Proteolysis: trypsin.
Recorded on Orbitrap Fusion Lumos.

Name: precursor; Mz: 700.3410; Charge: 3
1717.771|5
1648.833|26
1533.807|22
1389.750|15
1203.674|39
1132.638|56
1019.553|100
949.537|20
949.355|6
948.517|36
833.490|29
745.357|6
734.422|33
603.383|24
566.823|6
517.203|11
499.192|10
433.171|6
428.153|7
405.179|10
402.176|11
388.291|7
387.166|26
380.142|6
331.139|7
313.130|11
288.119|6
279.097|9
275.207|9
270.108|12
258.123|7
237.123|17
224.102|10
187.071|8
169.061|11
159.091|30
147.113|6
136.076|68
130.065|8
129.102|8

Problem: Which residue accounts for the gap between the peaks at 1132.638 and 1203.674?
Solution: Gap of 71.036 observed, consistent with residue mass 71.037 for alanine (A).

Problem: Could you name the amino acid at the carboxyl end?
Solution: Lysine (K).

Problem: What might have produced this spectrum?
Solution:
- EGTYDGSWALADVMSQLKK | 99%

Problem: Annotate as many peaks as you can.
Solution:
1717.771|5 [n/a]
1648.833|26 [y15]
1533.807|22 [y14]
1389.750|15 [y12]
1203.674|39 [y11]
1132.638|56 [y10]
1019.553|100 [y9]
949.537|20 [n/a]
949.355|6 [n/a]
948.517|36 [y8]
833.490|29 [y7]
745.357|6 [n/a]
734.422|33 [y6]
603.383|24 [y5]
566.823|6 [y10^2+]
517.203|11 [n/a]
499.192|10 [n/a]
433.171|6 [b4-H2O]
428.153|7 [n/a]
405.179|10 [n/a]
402.176|11 [GSWA internal]
388.291|7 [y3]
387.166|26 [n/a]
380.142|6 [TYD internal]
331.139|7 [GSW internal]
313.130|11 [GSW-H2O internal]
288.119|6 [b3]
279.097|9 [YD internal]
275.207|9 [y2]
270.108|12 [b3-H2O]
258.123|7 [WA internal]
237.123|17 [n/a]
224.102|10 [n/a]
187.071|8 [b2]
169.061|11 [b2-H2O]
159.091|30 [W immonium]
147.113|6 [y1]
136.076|68 [Y immonium]
130.065|8 [n/a]
129.102|8 [y1-H2O]

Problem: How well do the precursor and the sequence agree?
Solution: Calculated m/z 700.3420 implies an error of -1.4 ppm.

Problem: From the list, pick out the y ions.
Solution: y1, y2, y3, y5, y6, y7, y8, y9, y10, y11, y12, y14 and y15.